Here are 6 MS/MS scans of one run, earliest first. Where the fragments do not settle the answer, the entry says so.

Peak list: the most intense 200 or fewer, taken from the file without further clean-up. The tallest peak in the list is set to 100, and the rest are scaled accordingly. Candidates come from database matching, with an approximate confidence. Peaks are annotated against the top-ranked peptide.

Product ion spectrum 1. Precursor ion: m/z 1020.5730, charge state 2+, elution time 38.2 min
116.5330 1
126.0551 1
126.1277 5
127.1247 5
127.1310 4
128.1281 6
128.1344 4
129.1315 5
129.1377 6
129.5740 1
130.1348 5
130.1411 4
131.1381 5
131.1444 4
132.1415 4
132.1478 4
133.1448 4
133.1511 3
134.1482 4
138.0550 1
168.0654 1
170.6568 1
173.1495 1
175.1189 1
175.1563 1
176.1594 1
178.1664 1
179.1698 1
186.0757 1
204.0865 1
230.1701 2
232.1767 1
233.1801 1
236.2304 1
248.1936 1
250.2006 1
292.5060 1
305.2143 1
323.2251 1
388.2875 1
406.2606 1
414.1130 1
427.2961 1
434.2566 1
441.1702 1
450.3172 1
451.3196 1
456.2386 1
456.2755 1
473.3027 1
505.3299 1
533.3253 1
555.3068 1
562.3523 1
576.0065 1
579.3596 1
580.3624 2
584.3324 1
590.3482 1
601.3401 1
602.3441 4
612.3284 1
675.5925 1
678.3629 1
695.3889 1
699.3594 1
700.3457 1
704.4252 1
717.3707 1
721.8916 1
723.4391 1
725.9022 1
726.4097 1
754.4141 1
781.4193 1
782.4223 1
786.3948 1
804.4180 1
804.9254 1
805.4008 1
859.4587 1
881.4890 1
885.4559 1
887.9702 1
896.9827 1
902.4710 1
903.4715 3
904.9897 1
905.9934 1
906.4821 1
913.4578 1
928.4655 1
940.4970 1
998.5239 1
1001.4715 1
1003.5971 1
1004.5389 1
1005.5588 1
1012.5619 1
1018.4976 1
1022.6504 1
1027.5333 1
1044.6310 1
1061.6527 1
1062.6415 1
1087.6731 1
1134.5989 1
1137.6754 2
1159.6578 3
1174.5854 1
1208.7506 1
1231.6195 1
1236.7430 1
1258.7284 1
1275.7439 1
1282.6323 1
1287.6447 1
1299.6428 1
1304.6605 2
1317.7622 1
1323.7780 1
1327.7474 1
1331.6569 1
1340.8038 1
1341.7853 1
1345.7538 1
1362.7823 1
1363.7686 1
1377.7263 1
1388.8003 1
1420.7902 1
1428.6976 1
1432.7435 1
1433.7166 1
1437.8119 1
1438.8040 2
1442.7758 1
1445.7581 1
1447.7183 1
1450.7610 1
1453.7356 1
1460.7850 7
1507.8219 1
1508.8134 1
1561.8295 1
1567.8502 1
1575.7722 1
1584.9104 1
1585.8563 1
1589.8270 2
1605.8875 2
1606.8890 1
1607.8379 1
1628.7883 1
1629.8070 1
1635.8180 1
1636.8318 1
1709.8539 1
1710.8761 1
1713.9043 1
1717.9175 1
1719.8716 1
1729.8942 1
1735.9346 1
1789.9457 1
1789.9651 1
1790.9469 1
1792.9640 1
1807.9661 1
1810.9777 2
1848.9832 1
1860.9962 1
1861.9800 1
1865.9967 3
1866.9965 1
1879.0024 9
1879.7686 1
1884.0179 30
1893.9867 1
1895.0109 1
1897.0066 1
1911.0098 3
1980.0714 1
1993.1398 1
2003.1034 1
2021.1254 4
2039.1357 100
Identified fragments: y1 = 451.32 | y2 = 580.36 | y3 = 717.37 | y5 = 903.47 | y6 = 1018.50 | y7²⁺ = 725.90 | y8 = 1507.82 | y8²⁺ = 754.41 | b1 = 434.26 | b2 = 533.33 | b3 = 590.35 | b4 = 1022.65 | b5 = 1137.68 | b6 = 1236.74 | b7 = 1323.78 | b8 = 1460.79 | b9 = 1589.83 | y3-H2O = 699.36 | y3-NH3 = 700.35 | y4-H2O = 786.39 | y5-H2O = 885.46 | y6-NH3 = 1001.47 | b8-H2O = 1442.78 | b8-H2O²⁺ = 721.89 | a1 = 406.26 | a2 = 505.33 | a3 = 562.35 | a6 = 1208.75 | a9 = 1561.83 | cleaved tag = 305.21 | tag reporter = 126.13 | tag reporter = 127.12 | tag reporter = 127.13 | tag reporter = 128.13 | tag reporter = 128.13 | tag reporter = 129.13 | tag reporter = 129.14 | tag reporter = 130.13 | tag reporter = 130.14 | tag reporter = 131.14 | tag reporter = 131.14 | tag reporter = 132.14 | tag reporter = 132.15 | tag reporter = 133.14 | tag reporter = 133.15 | tag reporter = 134.15 | y7²⁺ iso1 = 726.41 | y8 iso1 = 1508.81
Interpretation: (tmtpro)-EVGK(tmtpro)DVSDEK(tmtpro) + a sodium ion in place of a proton (+21.982 Da) (site open)
Reliability: 40%
Also possible: -

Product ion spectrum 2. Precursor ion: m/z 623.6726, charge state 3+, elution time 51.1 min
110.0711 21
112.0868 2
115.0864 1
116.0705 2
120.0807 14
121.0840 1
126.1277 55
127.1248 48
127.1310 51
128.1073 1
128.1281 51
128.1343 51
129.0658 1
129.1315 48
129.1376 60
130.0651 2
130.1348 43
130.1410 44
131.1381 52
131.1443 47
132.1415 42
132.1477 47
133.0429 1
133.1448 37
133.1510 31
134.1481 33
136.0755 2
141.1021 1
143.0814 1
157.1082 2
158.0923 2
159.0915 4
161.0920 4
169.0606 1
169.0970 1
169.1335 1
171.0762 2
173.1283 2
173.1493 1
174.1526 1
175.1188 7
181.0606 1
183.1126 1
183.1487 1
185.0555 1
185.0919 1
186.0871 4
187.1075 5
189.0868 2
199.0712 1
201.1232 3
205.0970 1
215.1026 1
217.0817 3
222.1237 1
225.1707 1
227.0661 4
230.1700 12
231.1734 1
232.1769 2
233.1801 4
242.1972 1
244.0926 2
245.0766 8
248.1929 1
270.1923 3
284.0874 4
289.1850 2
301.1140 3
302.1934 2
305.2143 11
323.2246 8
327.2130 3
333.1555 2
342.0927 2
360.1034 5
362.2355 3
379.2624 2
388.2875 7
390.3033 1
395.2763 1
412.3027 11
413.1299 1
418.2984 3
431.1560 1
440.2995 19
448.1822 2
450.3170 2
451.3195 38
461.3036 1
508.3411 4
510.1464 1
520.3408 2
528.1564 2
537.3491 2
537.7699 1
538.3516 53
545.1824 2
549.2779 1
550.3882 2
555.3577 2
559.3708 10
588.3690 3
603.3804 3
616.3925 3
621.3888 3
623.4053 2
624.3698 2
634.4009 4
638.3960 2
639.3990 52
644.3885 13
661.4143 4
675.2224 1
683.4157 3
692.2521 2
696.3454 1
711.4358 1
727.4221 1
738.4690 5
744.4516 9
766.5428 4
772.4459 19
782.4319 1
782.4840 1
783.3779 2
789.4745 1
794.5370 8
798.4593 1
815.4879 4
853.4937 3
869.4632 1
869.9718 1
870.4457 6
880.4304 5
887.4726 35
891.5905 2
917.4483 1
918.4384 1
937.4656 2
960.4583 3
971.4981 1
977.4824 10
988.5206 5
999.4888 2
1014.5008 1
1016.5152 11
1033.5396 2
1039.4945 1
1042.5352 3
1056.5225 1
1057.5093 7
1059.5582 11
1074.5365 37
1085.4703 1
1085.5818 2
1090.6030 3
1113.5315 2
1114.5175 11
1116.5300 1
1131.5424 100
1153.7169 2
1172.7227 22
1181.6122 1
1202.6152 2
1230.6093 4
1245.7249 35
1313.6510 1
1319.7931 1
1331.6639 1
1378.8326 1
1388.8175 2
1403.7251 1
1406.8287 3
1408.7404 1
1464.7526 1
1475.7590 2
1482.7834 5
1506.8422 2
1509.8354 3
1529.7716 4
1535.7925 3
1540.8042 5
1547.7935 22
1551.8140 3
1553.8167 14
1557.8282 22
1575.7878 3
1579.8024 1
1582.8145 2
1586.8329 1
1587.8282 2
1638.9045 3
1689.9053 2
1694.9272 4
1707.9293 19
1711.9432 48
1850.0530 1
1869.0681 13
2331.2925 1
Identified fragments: y1 = 451.32 | y2 = 538.35 | y3 = 639.40 | y4 = 738.47 | y5 = 853.49 | b2 = 270.19 | b3 = 327.21 | b4 = 440.30 | b6 = 644.39 | b7 = 772.45 | b8 = 887.47 | b9 = 1016.52 | b10 = 1131.54 | b11 = 1230.61 | b12 = 1331.66 | y2-H2O = 520.34 | y3-H2O = 621.39 | b8-H2O = 869.46 | b8-NH3 = 870.45 | b9-NH3 = 999.49 | b10-H2O = 1113.53 | b10-NH3 = 1114.52 | b12-H2O = 1313.65 | a2 = 242.20 | a4 = 412.30 | a6 = 616.39 | a7 = 744.45 | a9 = 988.52 | a11 = 1202.62 | GQ-CO internal = 158.09 | TS-CO internal = 161.09 | TS-H2O internal = 171.08 | VT-CO internal = 173.13 | VT-H2O internal = 183.11 | GQ internal = 186.09 | DV-CO internal = 187.11 | TS internal = 189.09 | VT internal = 201.12 | FG internal = 205.10 | DV internal = 215.10 | DE-CO internal = 217.08 | DE-H2O internal = 227.07 | QD internal = 244.09 | DE internal = 245.08 | GQD internal = 301.11 | FGQ internal = 333.16 | DED-H2O internal = 342.09 | DED internal = 360.10 | FGQD internal = 448.18 | imm(R-NH3) = 112.09 | imm(F) = 120.08 | cleaved tag = 305.21 | tag reporter = 126.13 | tag reporter = 127.12 | tag reporter = 127.13 | tag reporter = 128.13 | tag reporter = 128.13 | tag reporter = 129.13 | tag reporter = 129.14 | tag reporter = 130.13 | tag reporter = 130.14 | tag reporter = 131.14 | tag reporter = 131.14 | tag reporter = 132.14 | tag reporter = 132.15 | tag reporter = 133.14 | tag reporter = 133.15 | tag reporter = 134.15 | imm(F) iso1 = 121.08
Interpretation: RIGIFGQDEDVTSK(tmtpro)
Reliability: 99%
Also possible: -

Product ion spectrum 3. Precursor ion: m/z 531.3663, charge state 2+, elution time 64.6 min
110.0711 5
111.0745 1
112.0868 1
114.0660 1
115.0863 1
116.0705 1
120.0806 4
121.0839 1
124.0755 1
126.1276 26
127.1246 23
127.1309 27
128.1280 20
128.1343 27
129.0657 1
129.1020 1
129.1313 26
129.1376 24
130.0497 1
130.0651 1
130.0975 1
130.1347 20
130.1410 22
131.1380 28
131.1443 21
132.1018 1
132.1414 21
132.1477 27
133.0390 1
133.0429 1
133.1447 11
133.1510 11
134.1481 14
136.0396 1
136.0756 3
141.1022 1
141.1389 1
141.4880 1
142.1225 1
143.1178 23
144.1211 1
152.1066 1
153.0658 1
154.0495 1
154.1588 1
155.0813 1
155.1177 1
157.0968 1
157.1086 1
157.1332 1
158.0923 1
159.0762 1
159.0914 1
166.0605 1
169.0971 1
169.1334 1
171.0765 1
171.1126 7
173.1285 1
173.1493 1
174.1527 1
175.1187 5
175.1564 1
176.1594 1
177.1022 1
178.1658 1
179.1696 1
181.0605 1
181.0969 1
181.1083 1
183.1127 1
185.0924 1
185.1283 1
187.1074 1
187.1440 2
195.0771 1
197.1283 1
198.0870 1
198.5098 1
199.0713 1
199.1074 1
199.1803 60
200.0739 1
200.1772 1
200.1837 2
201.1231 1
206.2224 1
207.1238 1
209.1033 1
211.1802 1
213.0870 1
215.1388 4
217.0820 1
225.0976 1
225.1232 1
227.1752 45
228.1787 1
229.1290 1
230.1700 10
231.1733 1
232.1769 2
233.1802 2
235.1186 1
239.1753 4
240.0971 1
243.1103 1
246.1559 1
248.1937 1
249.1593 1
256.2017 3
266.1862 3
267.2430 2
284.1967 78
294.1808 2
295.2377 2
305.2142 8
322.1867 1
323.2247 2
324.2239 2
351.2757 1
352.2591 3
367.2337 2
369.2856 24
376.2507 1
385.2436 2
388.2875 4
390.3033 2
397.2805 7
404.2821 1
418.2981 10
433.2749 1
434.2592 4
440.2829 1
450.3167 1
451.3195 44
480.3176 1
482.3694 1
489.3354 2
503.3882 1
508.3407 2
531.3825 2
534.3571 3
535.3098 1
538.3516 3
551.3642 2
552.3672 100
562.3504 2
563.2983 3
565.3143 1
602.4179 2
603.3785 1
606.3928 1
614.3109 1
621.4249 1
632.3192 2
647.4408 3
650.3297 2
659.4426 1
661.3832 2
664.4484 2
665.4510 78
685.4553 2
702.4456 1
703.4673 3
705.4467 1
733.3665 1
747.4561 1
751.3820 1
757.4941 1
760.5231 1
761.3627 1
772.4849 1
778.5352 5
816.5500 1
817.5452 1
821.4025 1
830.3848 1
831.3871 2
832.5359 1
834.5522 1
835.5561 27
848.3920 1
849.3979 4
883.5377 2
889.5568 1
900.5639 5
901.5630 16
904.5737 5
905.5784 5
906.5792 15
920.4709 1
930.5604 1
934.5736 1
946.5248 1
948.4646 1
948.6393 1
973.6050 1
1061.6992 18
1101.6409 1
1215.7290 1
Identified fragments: y1 = 451.32 | y2 = 552.37 | y3 = 665.45 | y4 = 778.54 | y5 = 835.56 | y6 = 948.64 | b2 = 227.18 | b3 = 284.20 | b4 = 397.28 | y2-H2O = 534.36 | y3-H2O = 647.44 | y4-H2O = 760.52 | y5-H2O = 817.55 | b3-H2O = 266.19 | a2 = 199.18 | a3 = 256.20 | a4 = 369.29 | LG-CO internal = 143.12 | LG internal = 171.11 | IT-CO internal = 187.14 | IT-H2O internal = 197.13 | IT internal = 215.14 | GIIT internal = 385.24 | cleaved tag = 305.21 | tag reporter = 126.13 | tag reporter = 127.12 | tag reporter = 127.13 | tag reporter = 128.13 | tag reporter = 128.13 | tag reporter = 129.13 | tag reporter = 129.14 | tag reporter = 130.13 | tag reporter = 130.14 | tag reporter = 131.14 | tag reporter = 131.14 | tag reporter = 132.14 | tag reporter = 132.15 | tag reporter = 133.14 | tag reporter = 133.15 | tag reporter = 134.15 | LG-CO internal iso1 = 144.12 | a2 iso1 = 200.18 | b2 iso1 = 228.18
Interpretation: LLGIITK(tmtpro)
Reliability: 90%
Also possible: LLGLITK(tmtpro) (confidence 10%)
These differ only by I and L, which have the same mass.

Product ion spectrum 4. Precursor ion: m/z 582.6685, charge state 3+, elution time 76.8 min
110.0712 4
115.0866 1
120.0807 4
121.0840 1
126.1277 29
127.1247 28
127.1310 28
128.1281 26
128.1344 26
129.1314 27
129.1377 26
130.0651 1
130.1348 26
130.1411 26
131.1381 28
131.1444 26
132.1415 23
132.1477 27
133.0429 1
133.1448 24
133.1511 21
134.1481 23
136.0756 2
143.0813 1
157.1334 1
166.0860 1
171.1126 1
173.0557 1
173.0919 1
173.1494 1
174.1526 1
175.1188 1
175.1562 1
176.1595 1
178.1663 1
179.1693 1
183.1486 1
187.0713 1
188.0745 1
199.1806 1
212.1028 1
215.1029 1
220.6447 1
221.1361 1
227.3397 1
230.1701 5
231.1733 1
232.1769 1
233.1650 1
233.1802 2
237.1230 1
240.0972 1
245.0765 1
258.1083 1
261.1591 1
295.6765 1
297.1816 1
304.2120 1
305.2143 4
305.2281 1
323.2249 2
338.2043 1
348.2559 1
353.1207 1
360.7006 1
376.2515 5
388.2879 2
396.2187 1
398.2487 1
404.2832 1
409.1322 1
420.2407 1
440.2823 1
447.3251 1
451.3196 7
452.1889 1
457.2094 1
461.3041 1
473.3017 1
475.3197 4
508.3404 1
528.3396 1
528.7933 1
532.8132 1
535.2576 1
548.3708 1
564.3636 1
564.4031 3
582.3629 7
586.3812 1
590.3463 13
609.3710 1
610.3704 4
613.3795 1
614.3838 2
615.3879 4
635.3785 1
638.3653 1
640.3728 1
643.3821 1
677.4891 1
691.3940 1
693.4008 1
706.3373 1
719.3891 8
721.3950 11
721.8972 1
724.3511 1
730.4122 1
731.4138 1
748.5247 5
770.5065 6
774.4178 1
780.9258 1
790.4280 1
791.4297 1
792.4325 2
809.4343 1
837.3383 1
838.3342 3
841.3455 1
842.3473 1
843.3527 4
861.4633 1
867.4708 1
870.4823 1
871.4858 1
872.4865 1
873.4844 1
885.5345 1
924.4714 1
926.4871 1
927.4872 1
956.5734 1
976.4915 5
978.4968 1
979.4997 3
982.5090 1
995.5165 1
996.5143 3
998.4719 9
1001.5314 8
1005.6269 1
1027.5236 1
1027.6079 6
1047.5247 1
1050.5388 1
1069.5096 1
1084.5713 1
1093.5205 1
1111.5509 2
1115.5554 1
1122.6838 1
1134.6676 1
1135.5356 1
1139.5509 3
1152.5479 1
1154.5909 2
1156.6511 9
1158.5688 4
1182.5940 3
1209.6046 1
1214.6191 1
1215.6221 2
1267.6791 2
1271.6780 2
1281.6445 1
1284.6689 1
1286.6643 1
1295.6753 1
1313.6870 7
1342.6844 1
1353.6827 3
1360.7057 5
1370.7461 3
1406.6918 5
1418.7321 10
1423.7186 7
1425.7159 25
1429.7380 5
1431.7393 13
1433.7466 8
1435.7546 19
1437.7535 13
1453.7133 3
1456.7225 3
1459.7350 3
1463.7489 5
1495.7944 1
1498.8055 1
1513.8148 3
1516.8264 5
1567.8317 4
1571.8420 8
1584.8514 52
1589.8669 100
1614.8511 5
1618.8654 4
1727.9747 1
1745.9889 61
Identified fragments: y1 = 451.32 | y2 = 564.40 | y3 = 677.49 | y4 = 748.52 | y5 = 885.53 | y6 = 956.57 | y7 = 1027.61 | y8 = 1156.65 | y9 = 1271.68 | y10 = 1370.75 | b1 = 376.25 | b2 = 475.32 | b3 = 590.35 | b4 = 719.39 | b5 = 790.43 | b6 = 861.46 | b7 = 998.47 | b8 = 1069.51 | b9 = 1182.59 | b10 = 1295.68 | a1 = 348.26 | a2 = 447.33 | a4 = 691.39 | a9 = 1154.59 | a10 = 1267.68 | parent = 1745.99 | cleaved tag = 305.21 | tag reporter = 126.13 | tag reporter = 127.12 | tag reporter = 127.13 | tag reporter = 128.13 | tag reporter = 128.13 | tag reporter = 129.13 | tag reporter = 129.14 | tag reporter = 130.13 | tag reporter = 130.14 | tag reporter = 131.14 | tag reporter = 131.14 | tag reporter = 132.14 | tag reporter = 132.15 | tag reporter = 133.14 | tag reporter = 133.15 | tag reporter = 134.15 | b5 iso1 = 791.43
Interpretation: (tmtpro)-AVDEAADALLK(tmtpro) and a sodium ion in place of a proton (+21.982 Da), position not fixed by the fragments
Reliability: 40%
Also possible: -

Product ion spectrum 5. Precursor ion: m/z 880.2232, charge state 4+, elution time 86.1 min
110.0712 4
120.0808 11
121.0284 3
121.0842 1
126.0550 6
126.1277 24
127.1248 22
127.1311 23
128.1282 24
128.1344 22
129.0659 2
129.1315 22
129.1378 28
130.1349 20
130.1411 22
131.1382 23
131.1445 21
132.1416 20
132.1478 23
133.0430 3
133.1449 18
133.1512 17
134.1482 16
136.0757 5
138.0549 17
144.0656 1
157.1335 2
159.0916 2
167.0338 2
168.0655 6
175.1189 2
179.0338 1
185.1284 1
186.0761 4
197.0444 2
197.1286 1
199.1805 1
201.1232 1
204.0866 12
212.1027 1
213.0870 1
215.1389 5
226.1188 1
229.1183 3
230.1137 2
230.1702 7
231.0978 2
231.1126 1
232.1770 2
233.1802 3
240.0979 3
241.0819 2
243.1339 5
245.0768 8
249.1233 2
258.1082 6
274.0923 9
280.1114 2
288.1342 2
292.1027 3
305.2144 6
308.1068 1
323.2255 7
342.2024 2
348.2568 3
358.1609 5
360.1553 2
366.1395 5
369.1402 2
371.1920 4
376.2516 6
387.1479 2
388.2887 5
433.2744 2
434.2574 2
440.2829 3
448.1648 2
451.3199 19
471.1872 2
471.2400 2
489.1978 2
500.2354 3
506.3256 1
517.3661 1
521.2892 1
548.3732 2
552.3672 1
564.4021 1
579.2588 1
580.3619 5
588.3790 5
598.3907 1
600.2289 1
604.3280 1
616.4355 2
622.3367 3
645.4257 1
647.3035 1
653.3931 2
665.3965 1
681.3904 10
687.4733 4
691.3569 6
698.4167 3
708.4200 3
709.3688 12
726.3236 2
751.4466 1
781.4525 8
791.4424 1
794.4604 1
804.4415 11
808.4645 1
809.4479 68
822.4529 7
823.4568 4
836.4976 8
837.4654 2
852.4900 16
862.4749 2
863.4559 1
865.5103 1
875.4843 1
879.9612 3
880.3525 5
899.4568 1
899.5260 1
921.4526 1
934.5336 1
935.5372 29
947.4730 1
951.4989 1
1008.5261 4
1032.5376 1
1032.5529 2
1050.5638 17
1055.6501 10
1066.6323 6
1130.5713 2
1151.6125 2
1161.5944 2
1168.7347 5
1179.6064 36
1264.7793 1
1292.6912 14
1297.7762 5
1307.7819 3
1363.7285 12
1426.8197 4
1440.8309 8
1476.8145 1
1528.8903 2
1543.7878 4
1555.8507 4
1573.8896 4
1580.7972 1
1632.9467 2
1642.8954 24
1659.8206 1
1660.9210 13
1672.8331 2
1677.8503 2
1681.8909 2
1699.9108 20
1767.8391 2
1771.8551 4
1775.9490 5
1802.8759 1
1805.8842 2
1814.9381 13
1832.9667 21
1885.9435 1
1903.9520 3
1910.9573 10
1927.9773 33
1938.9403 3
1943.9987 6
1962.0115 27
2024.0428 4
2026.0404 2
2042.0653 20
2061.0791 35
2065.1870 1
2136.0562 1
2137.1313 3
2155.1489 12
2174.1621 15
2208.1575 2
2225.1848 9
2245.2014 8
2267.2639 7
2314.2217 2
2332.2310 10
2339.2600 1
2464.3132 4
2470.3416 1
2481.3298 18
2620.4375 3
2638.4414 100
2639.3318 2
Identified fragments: y1 = 451.32 | y2 = 580.36 | y3 = 708.42 | y4 = 837.47 | y5 = 951.50 | y6 = 1008.53 | y7 = 1440.83 | y8 = 1555.85 | y9 = 1642.90 | y10 = 1699.91 | y11 = 1814.94 | y13 = 2042.07 | y14 = 2155.15 | y16 = 2339.26 | b1 = 434.26 | b2 = 521.29 | b3 = 622.34 | b4 = 709.37 | b5 = 822.45 | b6 = 935.54 | b7 = 1050.56 | b8 = 1179.61 | b9 = 1292.69 | b10 = 1363.73 | b11 = 1476.81 | y10-H2O = 1681.89 | y11-NH3²⁺ = 899.46 | y12-H2O = 1910.96 | y13-H2O = 2024.04 | y14-H2O = 2137.13 | y15-H2O = 2208.16 | b3-H2O = 604.33 | b4-H2O = 691.36 | b5-H2O = 804.44 | b7-H2O = 1032.55 | b8-H2O = 1161.59 | a5 = 794.46 | a8 = 1151.61 | LLD internal = 342.20 | LDE internal = 358.16 | EQE-H2O internal = 369.14 | EQE internal = 387.15 | cleaved tag = 305.21 | tag reporter = 126.13 | tag reporter = 127.12 | tag reporter = 127.13 | tag reporter = 128.13 | tag reporter = 128.13 | tag reporter = 129.13 | tag reporter = 129.14 | tag reporter = 130.13 | tag reporter = 130.14 | tag reporter = 131.14 | tag reporter = 131.14 | tag reporter = 132.14 | tag reporter = 132.15 | tag reporter = 133.14 | tag reporter = 133.15 | tag reporter = 134.15 | b5 iso1 = 823.46
Interpretation: (tmtpro)-ESTSLLDELALINN(deam)GSDK(tmtpro)GNEQEK(tmtpro)
Reliability: 85%
Also possible: -

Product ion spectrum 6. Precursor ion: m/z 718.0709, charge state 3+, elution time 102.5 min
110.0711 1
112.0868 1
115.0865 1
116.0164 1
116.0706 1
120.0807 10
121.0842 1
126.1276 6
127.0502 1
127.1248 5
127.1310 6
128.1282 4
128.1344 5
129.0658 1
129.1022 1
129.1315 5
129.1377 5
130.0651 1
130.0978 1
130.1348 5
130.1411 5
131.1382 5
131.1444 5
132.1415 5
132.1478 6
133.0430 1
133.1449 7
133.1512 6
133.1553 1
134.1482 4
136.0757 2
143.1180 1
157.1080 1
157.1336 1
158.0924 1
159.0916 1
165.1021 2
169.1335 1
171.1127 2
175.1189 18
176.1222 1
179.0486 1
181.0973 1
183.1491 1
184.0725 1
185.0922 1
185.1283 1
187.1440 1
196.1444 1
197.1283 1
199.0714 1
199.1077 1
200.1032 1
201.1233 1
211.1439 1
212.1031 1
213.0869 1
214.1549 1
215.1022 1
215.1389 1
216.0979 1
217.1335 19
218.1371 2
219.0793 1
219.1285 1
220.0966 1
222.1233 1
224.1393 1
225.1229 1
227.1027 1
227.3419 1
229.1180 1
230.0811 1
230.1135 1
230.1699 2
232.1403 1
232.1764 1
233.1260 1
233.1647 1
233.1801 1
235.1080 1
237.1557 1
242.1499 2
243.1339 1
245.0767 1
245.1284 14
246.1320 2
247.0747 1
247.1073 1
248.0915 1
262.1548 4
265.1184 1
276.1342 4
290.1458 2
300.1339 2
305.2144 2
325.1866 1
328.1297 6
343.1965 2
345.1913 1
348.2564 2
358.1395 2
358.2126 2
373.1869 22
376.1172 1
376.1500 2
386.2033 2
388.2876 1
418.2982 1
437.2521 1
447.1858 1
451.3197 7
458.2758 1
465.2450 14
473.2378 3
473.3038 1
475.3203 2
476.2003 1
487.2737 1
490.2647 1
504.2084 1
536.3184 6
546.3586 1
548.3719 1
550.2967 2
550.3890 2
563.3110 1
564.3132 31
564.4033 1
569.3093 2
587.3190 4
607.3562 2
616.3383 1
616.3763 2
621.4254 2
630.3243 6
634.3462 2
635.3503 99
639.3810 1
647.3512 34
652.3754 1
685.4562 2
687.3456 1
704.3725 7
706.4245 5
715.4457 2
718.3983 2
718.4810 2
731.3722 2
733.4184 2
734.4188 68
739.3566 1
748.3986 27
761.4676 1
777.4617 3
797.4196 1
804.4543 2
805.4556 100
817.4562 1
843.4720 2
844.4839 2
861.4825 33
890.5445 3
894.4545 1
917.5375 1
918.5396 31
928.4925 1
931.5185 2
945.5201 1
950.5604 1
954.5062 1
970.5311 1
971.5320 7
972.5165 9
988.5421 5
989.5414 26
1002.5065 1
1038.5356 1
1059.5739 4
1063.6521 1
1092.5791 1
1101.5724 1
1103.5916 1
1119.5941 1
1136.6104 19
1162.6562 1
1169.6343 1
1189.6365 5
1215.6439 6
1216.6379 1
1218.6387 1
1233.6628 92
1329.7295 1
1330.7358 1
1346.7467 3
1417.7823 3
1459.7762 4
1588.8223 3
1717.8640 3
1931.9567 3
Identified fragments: y1 = 175.12 | y2 = 290.15 | y4 = 550.30 | y5 = 647.35 | y6 = 748.40 | y7 = 861.48 | y8 = 989.54 | y9 = 1136.61 | y10 = 1233.66 | y11 = 1346.75 | y12 = 1417.78 | b1 = 465.25 | b2 = 564.31 | b3 = 635.35 | b4 = 734.42 | b5 = 805.46 | b6 = 918.54 | b8 = 1162.66 | y1-H2O = 157.11 | y1-NH3 = 158.09 | y3-NH3 = 386.20 | y5-NH3 = 630.32 | y6-NH3 = 731.37 | y7-H2O = 843.47 | y8-H2O = 971.53 | y8-NH3 = 972.52 | y10-H2O = 1215.64 | y11-NH3 = 1329.73 | a1 = 437.25 | a2 = 536.32 | a3 = 607.36 | a4 = 706.42 | a5 = 777.46 | a6 = 890.54 | VA-CO internal = 143.12 | AL-CO internal = 157.13 | VA internal = 171.11 | TP-H2O internal = 181.10 | LP-CO internal = 183.15 | AL internal = 185.13 | LT-CO internal = 187.14 | LT-H2O internal = 197.13 | TP internal = 199.11 | LD-CO internal = 201.12 | LP internal = 211.14 | QL-CO internal = 214.15 | LT internal = 215.14 | PF-CO internal = 217.13 | LD internal = 229.12 | QL internal = 242.15 | PF internal = 245.13 | FQ internal = 276.13 | QLT-H2O internal = 325.19 | QLT internal = 343.20 | LPF internal = 358.21 | PFQ internal = 373.19 | PFLD internal = 473.24 | FQLT internal = 490.26 | PFQLT internal = 587.32 | imm(R-NH3) = 112.09 | imm(F) = 120.08 | imm(C(cam)) = 133.04 | cleaved tag = 305.21 | tag reporter = 126.13 | tag reporter = 127.12 | tag reporter = 127.13 | tag reporter = 128.13 | tag reporter = 128.13 | tag reporter = 129.13 | tag reporter = 129.14 | tag reporter = 130.13 | tag reporter = 130.14 | tag reporter = 131.14 | tag reporter = 131.14 | tag reporter = 132.14 | tag reporter = 132.15 | tag reporter = 133.14 | tag reporter = 133.15 | tag reporter = 133.16 | tag reporter = 134.15 | imm(F) iso1 = 121.08 | y1 iso1 = 176.12 | PF-CO internal iso1 = 218.14 | PF internal iso1 = 246.13 | y10-H2O iso1 = 1216.64 | y11-NH3 iso1 = 1330.74
Interpretation: (tmtpro)-C(cam)VAVALPFQLTPFLDR picked at isotope +1
Reliability: 99%
Also possible: -

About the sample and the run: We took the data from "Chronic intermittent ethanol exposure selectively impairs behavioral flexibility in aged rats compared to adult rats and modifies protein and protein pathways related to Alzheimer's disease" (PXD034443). The sample under study is from Rattus norvegicus. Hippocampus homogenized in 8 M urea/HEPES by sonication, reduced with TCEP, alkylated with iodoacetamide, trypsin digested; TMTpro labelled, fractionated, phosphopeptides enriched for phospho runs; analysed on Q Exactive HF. Conditions of this sample: material: hippocampus; time: young adult (8 weeks old at start); tmt mix: ethanol gavage and water gavage rats; fraction: 20. The peptides come from proteins digested with trypsin. Data acquired on Q Exactive HF.